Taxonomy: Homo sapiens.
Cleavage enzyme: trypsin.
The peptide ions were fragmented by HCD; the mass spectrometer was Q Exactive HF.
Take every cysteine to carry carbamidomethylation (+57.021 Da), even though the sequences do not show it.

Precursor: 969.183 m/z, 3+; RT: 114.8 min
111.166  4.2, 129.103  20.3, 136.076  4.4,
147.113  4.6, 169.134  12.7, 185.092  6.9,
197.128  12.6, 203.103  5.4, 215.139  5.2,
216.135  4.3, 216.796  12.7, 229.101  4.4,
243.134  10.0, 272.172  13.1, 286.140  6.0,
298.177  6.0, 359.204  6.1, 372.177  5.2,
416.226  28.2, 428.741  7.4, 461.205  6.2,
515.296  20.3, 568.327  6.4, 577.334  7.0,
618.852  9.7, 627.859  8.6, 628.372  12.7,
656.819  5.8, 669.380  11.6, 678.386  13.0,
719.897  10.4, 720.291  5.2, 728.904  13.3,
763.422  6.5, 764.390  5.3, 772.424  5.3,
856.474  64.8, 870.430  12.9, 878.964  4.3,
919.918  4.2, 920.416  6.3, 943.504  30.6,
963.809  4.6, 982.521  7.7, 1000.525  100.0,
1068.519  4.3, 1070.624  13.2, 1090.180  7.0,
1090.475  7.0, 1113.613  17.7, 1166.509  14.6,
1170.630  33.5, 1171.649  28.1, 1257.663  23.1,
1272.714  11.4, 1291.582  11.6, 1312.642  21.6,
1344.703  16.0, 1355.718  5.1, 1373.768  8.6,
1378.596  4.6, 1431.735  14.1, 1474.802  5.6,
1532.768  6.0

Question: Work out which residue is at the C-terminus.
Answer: The residue is arginine (R).

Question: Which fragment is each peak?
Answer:
ion	m/z
y10	1000.525
y12	1170.630
y9	943.504
y4	416.226
y13	1257.663
y5	515.296
y11	1113.613
y14	1344.703
y15	1431.735
b14-H2O++	728.904
b10	1070.624
y2	272.172
b13-H2O++	678.386
a2	169.134
y6	628.372
b2	197.128
b12	1272.714
b13	1373.768
b12-H2O++	627.859
y10-H2O	982.521
b8++	428.741
b11-H2O++	577.334
SP internal	185.092
y3	359.204
b3	298.177
y16	1532.768
b14	1474.802
TT internal	203.103
b15-H2O++	772.424
TI internal	215.139
PM internal	229.101

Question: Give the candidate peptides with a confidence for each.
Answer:
- PVTVTRTTITTTTTSSSGLGSPMIVGSPR (secure, 99%)
Probable second peptide in the scan: LEEMGFKDTDPDSKPFSLQETYEAK (3+, m/z 969.12): y1 147.113, b2 243.134, b3 372.177, y9 1068.519, b10 1166.509, y11 1312.642